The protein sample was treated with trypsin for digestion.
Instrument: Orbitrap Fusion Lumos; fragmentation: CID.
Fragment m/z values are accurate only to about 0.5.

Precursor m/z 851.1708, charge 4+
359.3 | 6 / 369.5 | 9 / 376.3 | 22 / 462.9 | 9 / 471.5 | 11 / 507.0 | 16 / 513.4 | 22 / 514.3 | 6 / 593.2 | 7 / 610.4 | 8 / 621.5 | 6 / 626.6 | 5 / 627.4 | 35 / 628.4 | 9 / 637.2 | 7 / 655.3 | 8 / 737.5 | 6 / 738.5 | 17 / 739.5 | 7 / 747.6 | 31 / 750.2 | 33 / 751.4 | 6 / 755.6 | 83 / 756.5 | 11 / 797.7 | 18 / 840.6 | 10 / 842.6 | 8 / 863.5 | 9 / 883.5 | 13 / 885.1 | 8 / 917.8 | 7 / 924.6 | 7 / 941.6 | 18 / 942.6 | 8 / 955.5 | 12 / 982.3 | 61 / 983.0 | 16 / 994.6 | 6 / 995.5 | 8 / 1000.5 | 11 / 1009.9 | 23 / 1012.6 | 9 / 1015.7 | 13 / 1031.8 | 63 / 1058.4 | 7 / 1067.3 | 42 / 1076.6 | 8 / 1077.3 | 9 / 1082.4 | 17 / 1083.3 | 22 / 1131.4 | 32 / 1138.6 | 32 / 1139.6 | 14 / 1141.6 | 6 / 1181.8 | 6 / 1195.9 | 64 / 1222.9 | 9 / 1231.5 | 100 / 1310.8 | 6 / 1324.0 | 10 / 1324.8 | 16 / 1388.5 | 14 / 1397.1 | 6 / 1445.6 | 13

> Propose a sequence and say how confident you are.
  [+229.1629]-EYVELC[+57.0215]DAAGRPDQEVAQEAWQNHK[+229.1629] (prob. 99%)

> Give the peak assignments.
359.3: b1 | 376.3: y1 | 471.5: y5++ | 507.0: y6++ | 513.4: y2 | 514.3: y2 isotope | 610.4: y3-NH3 | 621.5: b3 | 627.4: y3 | 628.4: y3 isotope | 637.2: y14+++ | 737.5: y4-H2O | 738.5: y4-NH3 | 739.5: y4-NH3 isotope | 747.6: b11++ | 755.6: y4 or y18+++ | 863.5: b5 | 885.1: y21+++ | 917.8: b14++ | 924.6: y5-NH3 | 941.6: y5 | 942.6: y5 isotope | 982.3: b15++ | 994.6: y6-H2O | 995.5: y6-NH3 or a6 | 1012.6: y6 | 1031.8: b16++ | 1067.3: b17++ | 1131.4: b18++ | 1138.6: b7 | 1139.6: b7 isotope | 1141.6: y7 | 1195.9: b19++ | 1231.5: b20++ | 1324.0: b21++ | 1388.5: b22++ | 1445.6: b23++

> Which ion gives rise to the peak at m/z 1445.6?
The peak at m/z 1445.6 is the ion b23++, which here means the first 23 residues (EYVELCDAAGRPDQEVAQEAWQN), charge 2+.

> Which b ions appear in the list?
b1, b3, b5, b7, b11, b14, b15, b16, b17, b18, b19, b20, b21, b22 and b23.

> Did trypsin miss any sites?
The peptide contains none.